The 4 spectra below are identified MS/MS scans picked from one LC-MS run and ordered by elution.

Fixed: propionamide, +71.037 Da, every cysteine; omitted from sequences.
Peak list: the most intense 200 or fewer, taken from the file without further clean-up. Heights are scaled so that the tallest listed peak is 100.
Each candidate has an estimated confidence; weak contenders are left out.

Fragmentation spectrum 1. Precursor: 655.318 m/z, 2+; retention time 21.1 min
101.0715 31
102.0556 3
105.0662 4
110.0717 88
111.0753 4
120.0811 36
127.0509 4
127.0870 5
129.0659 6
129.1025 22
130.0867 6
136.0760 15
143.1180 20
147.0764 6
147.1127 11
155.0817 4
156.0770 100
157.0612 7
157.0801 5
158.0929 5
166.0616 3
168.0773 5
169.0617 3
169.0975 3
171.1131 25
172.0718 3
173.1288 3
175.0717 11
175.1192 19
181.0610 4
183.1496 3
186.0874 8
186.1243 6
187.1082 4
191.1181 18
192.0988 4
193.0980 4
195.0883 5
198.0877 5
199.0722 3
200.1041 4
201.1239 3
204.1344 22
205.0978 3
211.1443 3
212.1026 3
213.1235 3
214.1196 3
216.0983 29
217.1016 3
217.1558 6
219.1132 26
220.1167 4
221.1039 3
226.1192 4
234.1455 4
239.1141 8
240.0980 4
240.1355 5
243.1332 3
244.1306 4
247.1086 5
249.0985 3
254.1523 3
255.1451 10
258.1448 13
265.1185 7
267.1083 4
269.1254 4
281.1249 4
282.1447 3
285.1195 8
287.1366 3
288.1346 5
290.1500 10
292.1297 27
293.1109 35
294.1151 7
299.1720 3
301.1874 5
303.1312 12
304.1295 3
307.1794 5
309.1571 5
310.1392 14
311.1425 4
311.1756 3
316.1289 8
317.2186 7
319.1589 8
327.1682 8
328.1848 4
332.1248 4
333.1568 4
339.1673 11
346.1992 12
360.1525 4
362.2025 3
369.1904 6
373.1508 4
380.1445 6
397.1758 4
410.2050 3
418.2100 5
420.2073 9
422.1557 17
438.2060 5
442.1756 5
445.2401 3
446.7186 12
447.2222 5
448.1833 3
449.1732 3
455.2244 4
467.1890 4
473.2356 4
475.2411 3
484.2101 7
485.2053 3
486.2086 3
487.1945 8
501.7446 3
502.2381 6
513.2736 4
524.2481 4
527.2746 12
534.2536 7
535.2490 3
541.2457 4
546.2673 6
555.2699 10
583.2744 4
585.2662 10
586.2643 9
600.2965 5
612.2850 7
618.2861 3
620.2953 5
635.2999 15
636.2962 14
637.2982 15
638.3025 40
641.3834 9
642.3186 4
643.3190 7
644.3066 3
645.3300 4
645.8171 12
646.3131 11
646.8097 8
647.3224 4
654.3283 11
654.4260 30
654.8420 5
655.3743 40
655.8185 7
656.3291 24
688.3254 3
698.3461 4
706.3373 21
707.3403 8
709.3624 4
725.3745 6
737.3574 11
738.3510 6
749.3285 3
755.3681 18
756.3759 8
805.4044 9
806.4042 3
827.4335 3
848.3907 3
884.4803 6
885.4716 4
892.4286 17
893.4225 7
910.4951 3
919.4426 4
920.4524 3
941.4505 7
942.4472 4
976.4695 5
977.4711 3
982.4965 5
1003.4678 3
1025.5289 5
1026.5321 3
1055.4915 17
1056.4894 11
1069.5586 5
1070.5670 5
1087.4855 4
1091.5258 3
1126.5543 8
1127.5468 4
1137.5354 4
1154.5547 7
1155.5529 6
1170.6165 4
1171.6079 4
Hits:
- AFAQHGLTDNVH | 0.99
Theoretical neutral mass: 1308.6211 Da; Share of listed intensity explained: 33%
Interpreted peaks: 156.0770 = y1; 110.0717 = Imm-H; 120.0811 = Imm-F; 101.0715 = Imm-Q; 219.1132 = b2; 191.1181 = a2; 755.3681 = y7; 1055.4915 = b10; 892.4286 = y8; 446.7186 = y8^2; 527.2746 = a5; 1056.4894 = b10+i; 737.3574 = y7-H2O; 255.1451 = y2; 555.2699 = b5; 585.2662 = y5; 290.1500 = b3; 756.3759 = y7+i; 484.2101 = y4; 1154.5547 = b11; 612.2850 = b6; 941.4505 = b9; 546.2673 = y10^2; 1155.5529 = b11+i; 738.3510 = y7-NH3; 725.3745 = b7; 369.1904 = y3; 502.2381 = y9-NH3^2; 438.2060 = y8-NH3^2; 157.0801 = y1+i; 447.2222 = y8^2+i; 418.2100 = b4; 698.3461 = y6; 467.1890 = y4-NH3; 1137.5354 = b11-NH3; 942.4472 = b9+i; 220.1167 = b2+i; 111.0753 = Imm-H+i; 1091.5258 = y10; 1003.4678 = y9-NH3; 501.7446 = y9-H2O^2

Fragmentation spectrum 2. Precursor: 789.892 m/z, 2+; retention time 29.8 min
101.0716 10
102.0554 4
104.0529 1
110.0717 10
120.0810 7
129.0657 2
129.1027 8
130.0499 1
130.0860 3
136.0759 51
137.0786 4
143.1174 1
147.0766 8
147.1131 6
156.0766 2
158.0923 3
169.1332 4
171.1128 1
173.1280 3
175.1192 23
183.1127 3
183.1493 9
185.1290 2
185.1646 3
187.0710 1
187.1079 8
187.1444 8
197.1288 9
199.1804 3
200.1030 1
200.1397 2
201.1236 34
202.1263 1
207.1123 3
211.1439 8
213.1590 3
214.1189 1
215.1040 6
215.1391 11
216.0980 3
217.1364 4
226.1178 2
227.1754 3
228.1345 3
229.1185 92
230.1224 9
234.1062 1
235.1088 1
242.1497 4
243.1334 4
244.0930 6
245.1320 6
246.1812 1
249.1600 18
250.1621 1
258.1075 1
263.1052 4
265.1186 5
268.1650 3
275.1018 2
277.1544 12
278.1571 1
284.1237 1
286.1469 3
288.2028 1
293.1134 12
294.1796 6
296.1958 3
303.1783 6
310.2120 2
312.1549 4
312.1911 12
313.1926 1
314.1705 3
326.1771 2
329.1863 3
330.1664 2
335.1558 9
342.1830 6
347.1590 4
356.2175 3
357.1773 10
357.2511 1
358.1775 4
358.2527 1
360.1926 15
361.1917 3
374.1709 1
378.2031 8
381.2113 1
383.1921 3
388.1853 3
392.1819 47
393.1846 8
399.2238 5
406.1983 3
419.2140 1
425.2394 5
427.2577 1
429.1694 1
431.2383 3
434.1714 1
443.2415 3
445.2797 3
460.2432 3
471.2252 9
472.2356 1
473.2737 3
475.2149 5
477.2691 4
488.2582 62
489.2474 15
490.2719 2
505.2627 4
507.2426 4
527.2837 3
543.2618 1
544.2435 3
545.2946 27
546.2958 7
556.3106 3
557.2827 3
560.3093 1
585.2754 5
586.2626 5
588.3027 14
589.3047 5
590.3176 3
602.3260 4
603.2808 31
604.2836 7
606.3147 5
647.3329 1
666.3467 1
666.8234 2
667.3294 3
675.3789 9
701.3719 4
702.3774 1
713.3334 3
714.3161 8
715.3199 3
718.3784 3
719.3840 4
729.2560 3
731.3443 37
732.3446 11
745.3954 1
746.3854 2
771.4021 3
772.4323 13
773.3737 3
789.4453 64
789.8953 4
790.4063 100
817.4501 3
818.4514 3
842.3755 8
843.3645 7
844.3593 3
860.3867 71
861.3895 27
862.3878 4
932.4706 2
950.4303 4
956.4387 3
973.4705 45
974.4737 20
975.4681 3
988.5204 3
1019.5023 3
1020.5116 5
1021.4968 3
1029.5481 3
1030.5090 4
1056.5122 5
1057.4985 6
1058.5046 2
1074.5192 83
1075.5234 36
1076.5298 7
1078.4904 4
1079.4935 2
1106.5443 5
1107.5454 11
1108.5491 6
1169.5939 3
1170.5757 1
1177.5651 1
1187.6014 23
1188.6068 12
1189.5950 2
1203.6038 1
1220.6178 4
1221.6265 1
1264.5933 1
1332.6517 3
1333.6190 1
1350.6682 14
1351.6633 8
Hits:
- VEYLTIEQN[Deamidated]GQQR | 0.98
Theoretical neutral mass: 1577.7686 Da; Share of listed intensity explained: 61%
Interpreted peaks: 229.1185 = b2; 1074.5192 = y9; 860.3867 = y7; 488.2582 = y4; 136.0759 = Imm-Y; 392.1819 = b3; 973.4705 = y8; 731.3443 = y6; 1075.5234 = y9+i; 201.1236 = a2; 603.2808 = y5; 861.3895 = y7+i; 1187.6014 = y10; 175.1192 = y1; 974.4737 = y8+i; 249.1600 = internal-YL-CO; 360.1926 = internal-YLT-H2O; 1350.6682 = y11; 588.3027 = b5-H2O; 277.1544 = internal-YL; 1188.6068 = y10+i; 293.1134 = internal-EY; 215.1391 = internal-LT; 732.3446 = y6+i; 101.0716 = Imm-Q; 197.1288 = internal-LT-H2O; 230.1224 = b2+i; 842.3755 = y7-H2O; 714.3161 = y6-NH3; 187.1444 = internal-LT-CO; 1351.6633 = y11+i; 378.2031 = internal-YLT; 393.1846 = b3+i; 1076.5298 = y9+2i; 604.2836 = y5+i; 843.3645 = y7-NH3; 1057.4985 = y9-NH3; 244.0930 = internal-QN[Deamidated]; 303.1783 = y2; 265.1186 = internal-EY-CO; 606.3147 = b5; 589.3047 = b5-H2O+i; 1056.5122 = y9-H2O; 586.2626 = y5-NH3; 862.3878 = y7+2i; 243.1334 = internal-IE; 102.0554 = Imm-E; 137.0786 = Imm-Y+i; 505.2627 = b4; 477.2691 = a4; 789.8953 = precursor^2; 507.2426 = internal-EYLT; 1332.6517 = y11-H2O; 406.1983 = internal-EYL; 216.0980 = internal-QN[Deamidated]-CO; 715.3199 = y6-NH3+i; 158.0923 = y1-NH3; 956.4387 = y8-NH3; 431.2383 = y3; 667.3294 = y11-NH3^2; 1169.5939 = y10-H2O; 388.1853 = internal-EYL-H2O; 1058.5046 = y9-NH3+i; 275.1018 = internal-EY-H2O; 250.1621 = internal-YL-CO+i; 1170.5757 = y10-NH3; 258.1075 = internal-EQ; 374.1709 = b3-H2O; 278.1571 = internal-YL+i; 202.1263 = a2+i

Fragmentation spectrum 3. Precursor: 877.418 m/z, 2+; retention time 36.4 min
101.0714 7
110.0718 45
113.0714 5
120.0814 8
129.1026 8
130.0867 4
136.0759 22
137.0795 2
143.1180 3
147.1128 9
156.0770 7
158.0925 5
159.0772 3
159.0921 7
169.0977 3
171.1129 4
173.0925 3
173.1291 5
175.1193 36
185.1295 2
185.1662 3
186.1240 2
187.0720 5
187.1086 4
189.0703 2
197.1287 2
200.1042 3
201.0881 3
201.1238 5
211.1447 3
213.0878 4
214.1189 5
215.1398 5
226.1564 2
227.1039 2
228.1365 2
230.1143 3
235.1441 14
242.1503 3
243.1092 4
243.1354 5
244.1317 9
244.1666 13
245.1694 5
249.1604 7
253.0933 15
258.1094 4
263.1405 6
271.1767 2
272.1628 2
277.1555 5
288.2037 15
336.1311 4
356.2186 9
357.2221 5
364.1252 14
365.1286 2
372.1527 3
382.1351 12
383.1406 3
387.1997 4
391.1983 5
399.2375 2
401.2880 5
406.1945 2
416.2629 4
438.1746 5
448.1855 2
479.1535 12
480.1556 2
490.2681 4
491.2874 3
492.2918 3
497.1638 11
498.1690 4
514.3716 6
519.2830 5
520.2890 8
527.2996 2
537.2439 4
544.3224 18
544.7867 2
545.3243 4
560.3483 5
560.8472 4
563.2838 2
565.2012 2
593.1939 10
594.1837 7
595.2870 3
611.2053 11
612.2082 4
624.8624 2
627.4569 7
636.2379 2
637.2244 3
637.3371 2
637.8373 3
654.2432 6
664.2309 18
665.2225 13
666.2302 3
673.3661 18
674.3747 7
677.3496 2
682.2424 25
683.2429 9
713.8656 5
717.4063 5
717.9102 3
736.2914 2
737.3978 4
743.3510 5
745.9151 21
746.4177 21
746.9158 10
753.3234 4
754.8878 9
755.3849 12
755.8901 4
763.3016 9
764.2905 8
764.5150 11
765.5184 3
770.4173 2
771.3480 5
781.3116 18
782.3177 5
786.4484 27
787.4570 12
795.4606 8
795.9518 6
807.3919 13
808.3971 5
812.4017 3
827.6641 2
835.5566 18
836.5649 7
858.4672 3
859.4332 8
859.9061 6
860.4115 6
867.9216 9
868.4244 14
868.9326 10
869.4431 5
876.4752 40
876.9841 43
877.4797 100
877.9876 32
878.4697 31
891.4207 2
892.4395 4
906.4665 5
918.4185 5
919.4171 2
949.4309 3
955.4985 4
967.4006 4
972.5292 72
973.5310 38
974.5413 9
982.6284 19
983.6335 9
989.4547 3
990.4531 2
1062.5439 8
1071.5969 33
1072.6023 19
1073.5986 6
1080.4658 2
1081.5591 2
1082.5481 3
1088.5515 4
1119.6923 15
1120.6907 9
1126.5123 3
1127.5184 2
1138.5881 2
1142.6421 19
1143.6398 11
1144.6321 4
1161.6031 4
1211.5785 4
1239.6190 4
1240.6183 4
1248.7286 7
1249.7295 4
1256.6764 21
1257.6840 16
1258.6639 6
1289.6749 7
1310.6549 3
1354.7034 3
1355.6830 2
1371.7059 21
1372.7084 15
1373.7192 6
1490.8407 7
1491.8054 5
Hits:
- EDHDNAVWLEQQLR with an M+1 precursor | 0.99
Theoretical neutral mass: 1751.8227 Da; Share of listed intensity explained: 48%
Interpreted peaks: 972.5292 = y7; 110.0718 = Imm-H; 973.5310 = y7+i; 175.1193 = y1; 1071.5969 = y8; 786.4484 = y6; 682.2424 = b6; 1256.6764 = y10; 1371.7059 = y11; 1072.6023 = y8+i; 1142.6421 = y9; 664.2309 = b6-H2O; 673.3661 = y5; 781.3116 = b7; 544.3224 = y4; 1257.6840 = y10+i; 253.0933 = internal-DH; 1372.7084 = y11+i; 288.2037 = y2; 868.4244 = precursor-H2O^2+i; 364.1252 = b3-H2O; 665.2225 = b6-NH3; 479.1535 = b4-H2O; 382.1351 = b3; 755.3849 = y12^2+i; 787.4570 = y6+i; 497.1638 = b4; 1143.6398 = y9+i; 611.2053 = b5; 868.9326 = precursor-H2O^2+2i; 593.1939 = b5-H2O; 867.9216 = precursor-H2O^2; 974.5413 = y7+2i; 754.8878 = y12^2; 683.2429 = b6+i; 763.3016 = b7-H2O; 764.2905 = b7-NH3; 159.0921 = Imm-W; 594.1837 = b5-NH3; 674.3747 = y5+i; 101.0714 = Imm-Q; 1073.5986 = y8+2i; 1373.7192 = y11+2i; 782.3177 = b7+i; 243.1354 = internal-LE; 438.1746 = internal-HDNA; 215.1398 = internal-LE-CO; 158.0925 = y1-NH3; 258.1094 = internal-EQ; 967.4006 = b8; 612.2082 = b5+i; 753.3234 = a7; 545.3243 = y4+i; 755.8901 = y12^2+2i; 416.2629 = y3; 498.1690 = b4+i; 955.4985 = y7-NH3; 171.1129 = internal-AV; 143.1180 = internal-AV-CO; 812.4017 = y13^2; 383.1406 = b3+i; 242.1503 = internal-QL; 230.1143 = internal-EQ-CO; 666.2302 = b6-NH3+i; 399.2375 = y3-NH3; 677.3496 = y11-H2O^2; 480.1556 = b4-H2O+i; 527.2996 = y4-NH3; 365.1286 = b3-H2O+i; 271.1767 = y2-NH3

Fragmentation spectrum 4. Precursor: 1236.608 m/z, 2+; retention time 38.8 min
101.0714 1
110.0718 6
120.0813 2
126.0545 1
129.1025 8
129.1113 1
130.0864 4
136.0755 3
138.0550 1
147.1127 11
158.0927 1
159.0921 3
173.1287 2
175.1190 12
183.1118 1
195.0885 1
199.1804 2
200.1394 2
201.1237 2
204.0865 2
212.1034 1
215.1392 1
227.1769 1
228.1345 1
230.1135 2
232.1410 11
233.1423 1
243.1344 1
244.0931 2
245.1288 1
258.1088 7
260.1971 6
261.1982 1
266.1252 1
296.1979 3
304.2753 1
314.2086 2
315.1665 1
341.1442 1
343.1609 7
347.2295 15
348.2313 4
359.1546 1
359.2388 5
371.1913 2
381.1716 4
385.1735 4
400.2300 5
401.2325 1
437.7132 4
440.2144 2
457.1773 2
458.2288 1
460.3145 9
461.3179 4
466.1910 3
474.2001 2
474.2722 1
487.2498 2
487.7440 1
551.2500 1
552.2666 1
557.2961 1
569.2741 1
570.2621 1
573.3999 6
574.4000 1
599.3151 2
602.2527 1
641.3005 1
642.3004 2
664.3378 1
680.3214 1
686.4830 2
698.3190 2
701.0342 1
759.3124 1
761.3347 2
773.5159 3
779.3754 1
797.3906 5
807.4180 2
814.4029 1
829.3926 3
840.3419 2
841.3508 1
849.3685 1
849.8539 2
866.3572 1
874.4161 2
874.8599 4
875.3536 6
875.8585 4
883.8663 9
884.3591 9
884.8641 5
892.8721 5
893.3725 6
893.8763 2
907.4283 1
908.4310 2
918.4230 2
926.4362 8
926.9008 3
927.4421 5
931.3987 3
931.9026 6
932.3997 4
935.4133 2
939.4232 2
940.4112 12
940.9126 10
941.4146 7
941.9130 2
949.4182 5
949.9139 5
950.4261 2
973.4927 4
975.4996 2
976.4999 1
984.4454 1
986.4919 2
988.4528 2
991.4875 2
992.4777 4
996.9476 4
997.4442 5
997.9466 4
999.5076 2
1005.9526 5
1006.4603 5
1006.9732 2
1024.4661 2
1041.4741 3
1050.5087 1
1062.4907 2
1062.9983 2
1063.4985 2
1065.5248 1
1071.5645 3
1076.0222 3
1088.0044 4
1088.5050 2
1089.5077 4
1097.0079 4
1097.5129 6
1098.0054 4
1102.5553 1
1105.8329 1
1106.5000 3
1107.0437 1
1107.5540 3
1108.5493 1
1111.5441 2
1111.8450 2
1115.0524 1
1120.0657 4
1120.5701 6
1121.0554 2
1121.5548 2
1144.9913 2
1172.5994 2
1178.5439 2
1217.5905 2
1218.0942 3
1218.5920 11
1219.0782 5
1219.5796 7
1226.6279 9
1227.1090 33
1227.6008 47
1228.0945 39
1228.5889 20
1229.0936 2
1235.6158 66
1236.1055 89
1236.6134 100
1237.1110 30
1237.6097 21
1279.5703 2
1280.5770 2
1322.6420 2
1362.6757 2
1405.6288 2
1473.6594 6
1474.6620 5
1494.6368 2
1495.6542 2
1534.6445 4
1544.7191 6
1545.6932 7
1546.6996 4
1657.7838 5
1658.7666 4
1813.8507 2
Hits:
- QDVMLAGVIAGHTHDEHWDLAR with an M+1 precursor | 0.99
Theoretical neutral mass: 2470.1812 Da; Share of listed intensity explained: 24%
Interpreted peaks: 1227.6008 = precursor-H2O^2+i; 1228.0945 = precursor-H2O^2+2i; 1227.1090 = precursor-H2O^2; 1228.5889 = precursor-H2O^2+3i; 175.1190 = y1; 926.4362 = y7; 343.1609 = b3; 1473.6594 = y12; 1544.7191 = y13; 110.0718 = Imm-H; 359.2388 = y3; 1474.6620 = y12+i; 927.4421 = y7+i; 1657.7838 = y14; 1041.4741 = y8; 829.3926 = y14^2; 159.0921 = Imm-W; 1178.5439 = y9; 698.3190 = b7-NH3; 1279.5703 = y10; 457.1773 = b4-NH3; 244.0931 = b2; 474.2001 = b4; 908.4310 = y7-H2O; 1280.5770 = y10+i; 999.5076 = y18^2; 1813.8507 = y16; 642.3004 = b6-NH3+i; 814.4029 = b8; 570.2621 = b5-NH3; 641.3005 = b6-NH3; 907.4283 = y16^2; 101.0714 = a1; 266.1252 = internal-AGH; 158.0927 = y1-NH3; 228.1345 = internal-AGV; 569.2741 = b5-H2O; 474.2722 = y4; 315.1665 = a3

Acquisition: Enzyme: trypsin. Spectrometer: Q Exactive.